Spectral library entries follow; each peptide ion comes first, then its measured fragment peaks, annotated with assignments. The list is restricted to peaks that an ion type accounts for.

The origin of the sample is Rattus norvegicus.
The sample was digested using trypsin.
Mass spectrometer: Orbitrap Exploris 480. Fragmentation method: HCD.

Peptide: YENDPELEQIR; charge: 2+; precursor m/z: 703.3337
* 884.48 999 = y7
* 136.08 537 = imm(Y)
* 265.12 414 = a2
* 1113.55 366 = y9
* 293.11 337 = b2
* 442.75 204 = y7++
* 999.51 161 = y8
* 658.39 144 = y5
* 545.30 131 = y4
* 522.18 129 = b4
* 175.12 112 = y1
* 787.43 83 = y6
* 416.26 70 = y3
* 407.16 60 = b3
* 202.08 55 = int(ND-CO)
* 230.08 51 = int(ND)
* 1096.52 49 = y9-NH3
Probability correct: 99%